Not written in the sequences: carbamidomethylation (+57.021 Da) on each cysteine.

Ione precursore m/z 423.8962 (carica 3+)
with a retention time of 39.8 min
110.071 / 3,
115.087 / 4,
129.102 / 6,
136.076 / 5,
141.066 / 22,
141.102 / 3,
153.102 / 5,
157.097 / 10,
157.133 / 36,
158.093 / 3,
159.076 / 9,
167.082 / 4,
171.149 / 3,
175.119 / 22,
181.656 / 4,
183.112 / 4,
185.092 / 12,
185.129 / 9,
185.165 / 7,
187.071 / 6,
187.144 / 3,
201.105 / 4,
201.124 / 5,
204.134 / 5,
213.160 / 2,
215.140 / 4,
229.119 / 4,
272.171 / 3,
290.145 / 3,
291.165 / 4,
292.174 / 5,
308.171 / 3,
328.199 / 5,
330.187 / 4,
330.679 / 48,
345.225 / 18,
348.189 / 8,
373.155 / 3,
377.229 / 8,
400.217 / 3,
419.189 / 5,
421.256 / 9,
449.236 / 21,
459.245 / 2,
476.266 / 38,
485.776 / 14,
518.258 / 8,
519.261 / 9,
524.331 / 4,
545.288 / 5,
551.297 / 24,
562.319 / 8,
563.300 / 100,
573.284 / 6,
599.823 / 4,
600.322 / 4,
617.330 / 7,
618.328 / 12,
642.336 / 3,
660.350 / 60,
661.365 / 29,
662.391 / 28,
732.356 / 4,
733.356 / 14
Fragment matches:
y1	175.119
y7++	421.256
y8++	485.776
y9++	551.297
y10++	599.823
y10+++	400.217
y1-NH3	158.093
y4-NH3	524.331
a2	141.102
y10++ M+1	600.322
Matches:
* APMEQATPLRR, 0.90
Modifications: none; Precursor error: +0.7 ppm; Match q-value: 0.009; Source protein: Uncharacterized oxidoreductase Rv0927c (Rv0927c, P9WGQ5); Measured neutral mass: 1268.667 Da; Order taken from the database: Q5-R10
Probably co-isolated: LDVVEDR, 2+, precursor 423.22. Ions: b2 229.119, y2 290.145, y3 419.189, y4 518.258, y5 617.330, y6 732.356

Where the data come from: The sample derives from Mycobacterium tuberculosis H37Rv. The study uses induction of the ribosome-stalling toxin VapC4 in Mycobacterium tuberculosis to find newly synthesized proteins and help annotate open reading frames. A vapC4 expression plasmid was induced (or not) with anhydrotetracycline in a parental strain and a vapBC4 deletion strain, and nascent proteins were labelled and enriched. The digesting enzyme was trypsin. The instrument in this experiment was Orbitrap Eclipse.